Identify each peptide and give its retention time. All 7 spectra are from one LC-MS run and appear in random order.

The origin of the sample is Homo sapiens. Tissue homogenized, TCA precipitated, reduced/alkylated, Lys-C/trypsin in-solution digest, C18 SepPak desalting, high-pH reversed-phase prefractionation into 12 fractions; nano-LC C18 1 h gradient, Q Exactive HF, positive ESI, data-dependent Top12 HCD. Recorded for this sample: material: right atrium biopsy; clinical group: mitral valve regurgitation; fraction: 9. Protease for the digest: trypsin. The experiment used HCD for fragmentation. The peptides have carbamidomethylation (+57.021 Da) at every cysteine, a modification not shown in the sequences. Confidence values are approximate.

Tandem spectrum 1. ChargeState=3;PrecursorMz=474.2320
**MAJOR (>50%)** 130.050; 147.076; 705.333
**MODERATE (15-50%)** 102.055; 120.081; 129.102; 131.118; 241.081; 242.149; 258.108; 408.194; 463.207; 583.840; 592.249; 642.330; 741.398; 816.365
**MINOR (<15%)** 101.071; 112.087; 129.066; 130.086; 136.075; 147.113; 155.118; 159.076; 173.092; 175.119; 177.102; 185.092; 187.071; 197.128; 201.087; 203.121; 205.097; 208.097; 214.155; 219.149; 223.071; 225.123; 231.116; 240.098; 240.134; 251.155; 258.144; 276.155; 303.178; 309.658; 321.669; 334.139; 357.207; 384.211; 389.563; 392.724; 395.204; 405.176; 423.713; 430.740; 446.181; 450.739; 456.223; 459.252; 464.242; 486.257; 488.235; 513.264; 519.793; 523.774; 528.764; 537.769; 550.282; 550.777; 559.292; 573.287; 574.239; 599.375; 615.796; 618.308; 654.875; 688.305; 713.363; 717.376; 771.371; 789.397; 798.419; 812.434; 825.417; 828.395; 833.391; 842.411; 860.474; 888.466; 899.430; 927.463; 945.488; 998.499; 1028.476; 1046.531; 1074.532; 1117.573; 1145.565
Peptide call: RKQNDVFGEAEQ (0.99)
Labelled peaks: 101.071 is immonium Q, 102.055 is immonium E, 112.087 is immonium R-NH3, 120.081 is immonium F, 129.066 is y1-H2O, 130.050 is y1-NH3, 147.076 is y1, 258.108 is y2-H2O, 321.669 is b5^2, 334.139 is internal FGE, 405.176 is internal FGEA, 464.242 is b8-H2O^2, 528.764 is b9-H2O^2, 537.769 is b9^2, 573.287 is b10^2, 642.330 is b5, 741.398 is b6, 860.474 is a7, 888.466 is b7, 945.488 is b8, 1046.531 is a9, 1074.532 is b9, 1117.573 is a10, 1145.565 is b10
Elution time: 16.2 minutes

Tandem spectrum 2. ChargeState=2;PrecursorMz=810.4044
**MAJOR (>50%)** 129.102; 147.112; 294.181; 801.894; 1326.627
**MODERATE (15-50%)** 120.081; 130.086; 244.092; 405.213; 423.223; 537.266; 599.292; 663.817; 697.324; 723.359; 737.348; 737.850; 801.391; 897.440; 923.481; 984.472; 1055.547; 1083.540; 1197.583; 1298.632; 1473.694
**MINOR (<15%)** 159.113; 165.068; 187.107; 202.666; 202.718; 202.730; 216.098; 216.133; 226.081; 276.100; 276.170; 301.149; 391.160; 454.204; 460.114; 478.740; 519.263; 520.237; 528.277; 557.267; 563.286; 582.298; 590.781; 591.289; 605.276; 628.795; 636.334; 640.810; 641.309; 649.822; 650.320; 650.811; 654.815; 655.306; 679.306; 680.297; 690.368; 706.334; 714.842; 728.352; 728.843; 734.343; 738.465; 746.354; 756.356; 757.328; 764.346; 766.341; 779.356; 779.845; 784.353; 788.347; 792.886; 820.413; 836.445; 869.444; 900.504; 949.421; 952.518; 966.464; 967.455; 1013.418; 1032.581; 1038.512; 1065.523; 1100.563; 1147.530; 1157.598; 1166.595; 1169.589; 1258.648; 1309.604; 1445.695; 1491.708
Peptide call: [Gln->pyro-Glu]-QEGRKDSLSVNEFK (0.99)
Labelled peaks: 120.081 is immonium F, 129.102 is y1-H2O, 130.086 is y1-NH3, 147.112 is y1, 159.113 is internal SV-CO, 187.107 is internal SV, 216.098 is internal NE-CO, 226.081 is internal NE-H2O, 244.092 is internal NE, 276.170 is y2-H2O, 294.181 is y2, 301.149 is internal SVN, 391.160 is internal NEF, 405.213 is y3-H2O, 423.223 is y3, 454.204 is b4, 520.237 is y4-NH3, 537.266 is y4, 582.298 is b5, 590.781 is b11-NH3^2, 599.292 is b11^2, 636.334 is y5, 654.815 is b12-H2O^2, 655.306 is b12-NH3^2, 663.817 is b12^2, 680.297 is b6-NH3, 690.368 is y12^2, 697.324 is b6, 706.334 is y6-NH3, 723.359 is y6, 728.352 is b13-H2O^2, 728.843 is b13-NH3^2, 737.348 is b13^2, 737.850 is b13^2 M+1, 766.341 is b7-H2O, 784.353 is b7, 801.391 is prec-H2O^2, 801.894 is prec-NH3^2, 836.445 is y7, 869.444 is a8, 897.440 is b8, 923.481 is y8, 966.464 is b9-H2O, 984.472 is b9, 1038.512 is y9, 1055.547 is a10, 1065.523 is b10-H2O, 1083.540 is b10, 1166.595 is y10, 1169.589 is a11, 1197.583 is b11, 1298.632 is a12, 1309.604 is b12-NH3, 1326.627 is b12, 1445.695 is a13, 1473.694 is b13
Elution time: 26.1 minutes

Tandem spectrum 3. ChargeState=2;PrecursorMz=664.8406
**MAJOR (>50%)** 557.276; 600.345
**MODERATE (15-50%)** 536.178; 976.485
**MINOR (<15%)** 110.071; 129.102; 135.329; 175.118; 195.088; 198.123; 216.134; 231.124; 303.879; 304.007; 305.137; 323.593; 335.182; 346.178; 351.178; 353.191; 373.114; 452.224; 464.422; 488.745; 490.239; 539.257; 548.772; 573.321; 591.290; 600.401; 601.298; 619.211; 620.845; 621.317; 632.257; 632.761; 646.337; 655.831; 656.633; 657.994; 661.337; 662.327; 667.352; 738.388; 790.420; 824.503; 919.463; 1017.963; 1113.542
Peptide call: SKHGEKAPMTSR (0.99)
Labelled peaks: 110.071 is immonium H, 175.118 is y1, 195.088 is internal HG, 198.123 is b2-H2O, 216.134 is b2, 335.182 is b3-H2O, 353.191 is b3, 452.224 is internal KHGE, 488.745 is y9^2, 539.257 is b5, 557.276 is y10^2, 591.290 is y5, 621.317 is y11^2, 655.831 is prec-H2O^2, 662.327 is y6, 667.352 is b6, 738.388 is b7, 790.420 is y7, 919.463 is y8, 976.485 is y9, 1113.542 is y10
Elution time: 5.1 minutes

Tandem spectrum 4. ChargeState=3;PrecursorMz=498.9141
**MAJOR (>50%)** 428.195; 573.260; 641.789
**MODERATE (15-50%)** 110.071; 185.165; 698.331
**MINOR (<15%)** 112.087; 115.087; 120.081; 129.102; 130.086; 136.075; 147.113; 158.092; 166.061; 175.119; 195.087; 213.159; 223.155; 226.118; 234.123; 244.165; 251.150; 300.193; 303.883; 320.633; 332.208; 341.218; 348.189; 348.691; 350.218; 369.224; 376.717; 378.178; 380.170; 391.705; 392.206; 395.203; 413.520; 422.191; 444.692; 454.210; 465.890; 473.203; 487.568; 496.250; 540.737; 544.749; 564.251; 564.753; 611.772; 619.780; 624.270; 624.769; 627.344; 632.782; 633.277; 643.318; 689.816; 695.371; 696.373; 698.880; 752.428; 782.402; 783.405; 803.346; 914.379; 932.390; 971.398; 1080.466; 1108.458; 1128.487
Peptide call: VLHGRECFTGYR (0.99)
Labelled peaks: 110.071 is immonium H, 112.087 is immonium R-NH3, 120.081 is immonium F, 136.075 is immonium Y, 158.092 is y1-NH3, 175.119 is y1, 185.165 is a2, 195.087 is internal HG, 213.159 is b2, 223.155 is internal LH-CO, 251.150 is internal LH, 332.208 is b3-H2O, 350.218 is b3, 378.178 is y3-NH3, 395.203 is y3, 428.195 is y10^3, 465.890 is y11^3, 496.250 is y4, 544.749 is y8^2, 564.251 is y9-H2O^2, 564.753 is y9-H2O^2 M+1, 573.260 is y9^2, 632.782 is y10-H2O^2, 633.277 is y10-NH3^2, 641.789 is y10^2, 643.318 is y5, 689.816 is y11-NH3^2, 698.331 is y11^2, 803.346 is y6, 914.379 is y7-H2O, 932.390 is y7, 1128.487 is y9-NH3
Another precursor seems to contribute: LVSPEQPPK, charge 2, m/z 497.78; its peaks: 147.113 is y1, 244.165 is y2, 300.193 is b3, 341.218 is y3, 695.371 is y6, 782.402 is y7
Elution time: 17.1 minutes

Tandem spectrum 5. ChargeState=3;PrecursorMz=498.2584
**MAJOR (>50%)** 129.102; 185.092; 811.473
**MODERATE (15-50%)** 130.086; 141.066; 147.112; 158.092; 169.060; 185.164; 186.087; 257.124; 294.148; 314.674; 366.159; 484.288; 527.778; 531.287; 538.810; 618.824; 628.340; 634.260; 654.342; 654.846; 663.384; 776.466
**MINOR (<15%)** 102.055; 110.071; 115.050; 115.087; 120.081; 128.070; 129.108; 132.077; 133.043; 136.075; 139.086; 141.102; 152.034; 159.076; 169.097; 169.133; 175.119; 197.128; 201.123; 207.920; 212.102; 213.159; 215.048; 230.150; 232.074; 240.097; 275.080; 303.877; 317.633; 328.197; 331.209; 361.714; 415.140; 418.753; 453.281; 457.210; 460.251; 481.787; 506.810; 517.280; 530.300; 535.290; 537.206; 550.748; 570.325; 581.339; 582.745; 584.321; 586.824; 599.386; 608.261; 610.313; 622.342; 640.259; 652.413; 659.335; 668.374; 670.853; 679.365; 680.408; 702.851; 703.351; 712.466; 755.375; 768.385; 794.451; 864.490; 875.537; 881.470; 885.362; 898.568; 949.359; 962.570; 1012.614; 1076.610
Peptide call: ANACNSVIKQLM[Oxidation]K (0.99)
Labelled peaks: 129.102 is y1-H2O, 130.086 is y1-NH3, 133.043 is immonium C(cam), 147.112 is y1, 158.092 is a2, 169.060 is b2-NH3, 186.087 is b2, 230.150 is y2-CH4SO, 240.097 is b3-NH3, 257.124 is b3, 294.148 is y2, 481.787 is y8^2, 506.810 is y9-CH4SO^2, 517.280 is y4-H2O, 530.300 is y9-NH3^2, 535.290 is y4, 538.810 is y9^2, 586.824 is y10-CH4SO^2, 599.386 is y5-CH4SO, 610.313 is y10-NH3^2, 618.824 is y10^2, 622.342 is y11-CH4SO^2, 654.342 is y11^2, 654.846 is y11^2 M+1, 663.384 is y5, 702.851 is y12-NH3^2, 703.351 is y12-NH3^2 M+1, 712.466 is y6-CH4SO, 776.466 is y6, 875.537 is y7, 898.568 is y8-CH4SO, 962.570 is y8, 1012.614 is y9-CH4SO, 1076.610 is y9
Elution time: 25.7 minutes

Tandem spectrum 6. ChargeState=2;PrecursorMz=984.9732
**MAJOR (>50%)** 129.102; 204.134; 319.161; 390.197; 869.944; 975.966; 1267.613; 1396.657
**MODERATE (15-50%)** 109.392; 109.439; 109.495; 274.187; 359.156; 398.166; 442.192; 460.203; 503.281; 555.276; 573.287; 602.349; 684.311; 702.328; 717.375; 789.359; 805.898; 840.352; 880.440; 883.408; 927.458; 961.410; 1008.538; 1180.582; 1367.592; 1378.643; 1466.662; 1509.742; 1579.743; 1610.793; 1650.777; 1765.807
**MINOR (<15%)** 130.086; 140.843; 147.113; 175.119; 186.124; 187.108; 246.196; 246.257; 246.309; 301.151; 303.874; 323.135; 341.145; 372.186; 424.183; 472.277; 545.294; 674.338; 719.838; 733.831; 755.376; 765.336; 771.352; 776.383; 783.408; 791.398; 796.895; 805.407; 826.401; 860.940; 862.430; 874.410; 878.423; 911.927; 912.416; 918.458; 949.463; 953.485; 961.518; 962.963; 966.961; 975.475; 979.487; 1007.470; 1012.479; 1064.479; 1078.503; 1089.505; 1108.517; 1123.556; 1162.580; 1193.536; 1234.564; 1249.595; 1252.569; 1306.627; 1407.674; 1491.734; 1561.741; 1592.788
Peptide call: DDKTLESGDKYDVIADGK (0.99)
Labelled peaks: 129.102 is y1-H2O, 130.086 is y1-NH3, 147.113 is y1, 186.124 is y2-H2O, 187.108 is y2-NH3, 204.134 is y2, 301.151 is y3-H2O, 319.161 is y3, 341.145 is b3-H2O, 359.156 is b3, 372.186 is y4-H2O, 390.197 is y4, 442.192 is b4-H2O, 460.203 is b4, 472.277 is internal KTLE, 503.281 is y5, 545.294 is a5, 555.276 is b5-H2O, 573.287 is b5, 602.349 is y6, 674.338 is a6, 702.328 is b6, 717.375 is y7, 733.831 is b13^2, 755.376 is y14^2, 771.352 is b7-H2O, 789.359 is b7, 796.895 is y15-H2O^2, 805.898 is y15^2, 860.940 is y16-H2O^2, 862.430 is y8-H2O, 869.944 is y16^2, 874.410 is b16-H2O^2, 880.440 is y8, 883.408 is b16^2, 911.927 is b17^2, 918.458 is y17-H2O^2, 927.458 is y17^2, 961.410 is b9, 975.966 is prec-H2O^2, 1008.538 is y9, 1089.505 is b10, 1123.556 is y10, 1162.580 is y11-H2O, 1180.582 is y11, 1234.564 is b11-H2O, 1249.595 is y12-H2O, 1252.569 is b11, 1267.613 is y12, 1367.592 is b12, 1378.643 is y13-H2O, 1396.657 is y13, 1466.662 is b13, 1491.734 is y14-H2O, 1509.742 is y14, 1561.741 is b14-H2O, 1579.743 is b14, 1592.788 is y15-H2O, 1610.793 is y15, 1650.777 is b15, 1765.807 is b16
Elution time: 27.5 minutes

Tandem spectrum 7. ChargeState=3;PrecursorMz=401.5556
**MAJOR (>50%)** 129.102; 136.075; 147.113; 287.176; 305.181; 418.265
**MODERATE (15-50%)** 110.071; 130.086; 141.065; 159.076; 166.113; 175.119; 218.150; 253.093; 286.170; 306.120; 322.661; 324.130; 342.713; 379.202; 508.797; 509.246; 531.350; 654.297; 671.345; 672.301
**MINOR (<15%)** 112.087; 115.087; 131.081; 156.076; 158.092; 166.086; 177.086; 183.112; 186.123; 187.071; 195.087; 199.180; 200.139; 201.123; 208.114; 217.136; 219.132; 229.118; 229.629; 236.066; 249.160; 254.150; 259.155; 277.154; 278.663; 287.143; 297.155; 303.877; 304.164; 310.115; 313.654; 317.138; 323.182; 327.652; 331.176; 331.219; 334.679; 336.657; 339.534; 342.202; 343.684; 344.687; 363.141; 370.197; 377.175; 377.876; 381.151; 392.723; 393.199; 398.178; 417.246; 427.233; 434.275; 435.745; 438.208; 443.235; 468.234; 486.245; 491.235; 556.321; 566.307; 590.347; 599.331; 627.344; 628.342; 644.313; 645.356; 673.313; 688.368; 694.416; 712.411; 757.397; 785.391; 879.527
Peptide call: ADHGKYIISAK (0.99)
Labelled peaks: 110.071 is immonium H, 129.102 is y1-H2O, 130.086 is y1-NH3, 136.075 is immonium Y, 147.113 is y1, 159.076 is a2, 186.123 is internal GK, 187.071 is b2, 195.087 is internal HG, 200.139 is y2-H2O, 201.123 is y2-NH3, 218.150 is y2, 249.160 is internal YI-CO, 253.093 is internal DH, 277.154 is internal YI, 305.181 is y3, 306.120 is b3-H2O, 310.115 is internal DHG, 323.182 is internal HGK, 324.130 is b3, 327.652 is b6-H2O^2, 336.657 is b6^2, 339.534 is y9^3, 363.141 is b4-H2O, 377.876 is y10^3, 381.151 is b4, 393.199 is b7^2, 418.265 is y4, 438.208 is internal DHGK, 486.245 is internal HGKY, 491.235 is b5-H2O, 508.797 is y9^2, 509.246 is b5, 531.350 is y5, 566.307 is y10^2, 654.297 is b6-H2O, 694.416 is y6, 757.397 is a7, 785.391 is b7, 879.527 is y8
Elution time: 11.3 minutes